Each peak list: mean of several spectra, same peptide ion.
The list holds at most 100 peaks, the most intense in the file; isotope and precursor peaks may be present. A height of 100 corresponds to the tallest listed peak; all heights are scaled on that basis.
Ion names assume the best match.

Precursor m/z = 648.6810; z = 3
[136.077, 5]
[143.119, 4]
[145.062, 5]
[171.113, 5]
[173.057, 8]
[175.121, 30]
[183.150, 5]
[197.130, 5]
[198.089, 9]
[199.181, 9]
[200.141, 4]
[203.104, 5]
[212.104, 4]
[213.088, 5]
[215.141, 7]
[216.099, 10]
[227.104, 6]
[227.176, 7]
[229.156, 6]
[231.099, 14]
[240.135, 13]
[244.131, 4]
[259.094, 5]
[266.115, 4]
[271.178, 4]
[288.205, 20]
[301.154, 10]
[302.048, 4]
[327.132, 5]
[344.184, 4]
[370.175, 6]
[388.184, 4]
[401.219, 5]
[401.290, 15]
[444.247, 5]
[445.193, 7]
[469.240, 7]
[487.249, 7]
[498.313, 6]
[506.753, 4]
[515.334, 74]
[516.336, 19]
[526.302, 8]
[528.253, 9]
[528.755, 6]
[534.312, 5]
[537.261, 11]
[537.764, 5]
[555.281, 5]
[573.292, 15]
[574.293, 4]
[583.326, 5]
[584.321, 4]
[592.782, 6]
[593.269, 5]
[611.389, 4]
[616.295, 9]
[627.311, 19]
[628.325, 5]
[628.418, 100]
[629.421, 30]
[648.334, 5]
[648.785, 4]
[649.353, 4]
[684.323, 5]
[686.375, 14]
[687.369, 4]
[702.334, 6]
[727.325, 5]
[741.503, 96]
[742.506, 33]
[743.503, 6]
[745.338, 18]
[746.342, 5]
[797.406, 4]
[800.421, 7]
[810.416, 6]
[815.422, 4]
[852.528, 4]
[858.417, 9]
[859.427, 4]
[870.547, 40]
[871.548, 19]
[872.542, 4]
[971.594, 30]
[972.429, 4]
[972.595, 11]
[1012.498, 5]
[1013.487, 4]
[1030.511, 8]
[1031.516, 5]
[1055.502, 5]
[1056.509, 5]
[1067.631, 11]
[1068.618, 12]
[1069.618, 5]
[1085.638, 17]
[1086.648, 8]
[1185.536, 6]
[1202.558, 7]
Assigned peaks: 628.418 -> y5, 741.503 -> y6, 515.334 -> y4, 870.547 -> y7, 742.506 -> y6 M+1, 971.594 -> y8, 175.121 -> y1, 629.421 -> y5 M+1, 288.205 -> y2, 871.548 -> y7 M+1, 516.336 -> y4 M+1, 1085.638 -> y9, 401.290 -> y3, 573.292 -> b5, 231.099 -> internal-TE, 240.135 -> b2-H2O, 1068.618 -> y9-NH3, 972.595 -> y8 M+1, 1067.631 -> y9-H2O, 216.099 -> internal-NT, 199.181 -> internal-LL-CO, 198.089 -> internal-NT-H2O, 1086.648 -> y9 M+1, 227.176 -> internal-LL, 1185.536 -> b10-H2O, 743.503 -> y6 M+2, 203.104 -> internal-TE-CO, 213.088 -> internal-TE-H2O, 1069.618 -> y9-NH3 M+1, 555.281 -> b5-H2O, 593.269 -> b10-H2O 2+, 444.247 -> b4, 534.312 -> y9-H2O 2+, 852.528 -> y7-H2O, 574.293 -> b5 M+1, 344.184 -> internal-TEL, 611.389 -> y5-NH3, 271.178 -> y2-NH3, 872.542 -> y7 M+2
First choice: EKSVEE[Carboxy]LNTELLNLLR (75%); EKSVEELNTE[Carboxy]LLNLLR (20%)
The peaks do not settle the modification site.
Protein match: Large ribosomal subunit protein uL29 (rpmC, P0A7M6)
Organism: Escherichia coli

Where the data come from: Organism of origin: Escherichia coli. Precursors were fragmented using HCD.